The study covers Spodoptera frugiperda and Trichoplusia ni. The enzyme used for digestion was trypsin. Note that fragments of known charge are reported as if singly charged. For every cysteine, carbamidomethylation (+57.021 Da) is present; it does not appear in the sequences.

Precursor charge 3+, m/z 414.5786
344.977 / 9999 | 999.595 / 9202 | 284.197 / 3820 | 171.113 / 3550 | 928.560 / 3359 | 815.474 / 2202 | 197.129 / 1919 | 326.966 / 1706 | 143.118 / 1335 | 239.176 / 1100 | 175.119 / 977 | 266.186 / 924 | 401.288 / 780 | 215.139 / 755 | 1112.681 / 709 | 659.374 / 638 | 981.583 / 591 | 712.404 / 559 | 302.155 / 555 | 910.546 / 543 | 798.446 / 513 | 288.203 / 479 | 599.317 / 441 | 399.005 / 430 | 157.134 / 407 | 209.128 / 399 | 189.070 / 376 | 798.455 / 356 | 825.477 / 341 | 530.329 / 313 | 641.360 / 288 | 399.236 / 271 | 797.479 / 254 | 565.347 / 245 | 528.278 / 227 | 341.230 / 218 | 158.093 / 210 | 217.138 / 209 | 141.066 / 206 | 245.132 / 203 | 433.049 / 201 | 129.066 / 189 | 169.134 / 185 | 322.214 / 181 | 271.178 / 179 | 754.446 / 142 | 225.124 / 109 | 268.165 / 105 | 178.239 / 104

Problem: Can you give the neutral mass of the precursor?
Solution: 1240.714 Da; that is (m/z − 1.00728) times 3.

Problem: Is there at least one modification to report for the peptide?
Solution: No.

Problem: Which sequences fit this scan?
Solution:
- ELALREELIR | 99%

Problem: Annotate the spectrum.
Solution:
mz,ion
158.093,y1-17
175.119,y1
215.139,a2
225.124,b2-18
271.178,y2-17
288.203,y2
341.230,ALR internal
399.236,y6-18(2+)
401.288,y3
528.278,LREE internal
530.329,y4
565.347,b5-18
641.360,y5-18
659.374,y5
712.404,b6
798.446,y6-17
815.474,y6
910.546,y7-18
928.560,y7
981.583,y8-18
999.595,y8
1112.681,y9

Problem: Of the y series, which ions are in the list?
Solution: y1, y2, y3, y4, y5, y6, y7, y8 and y9.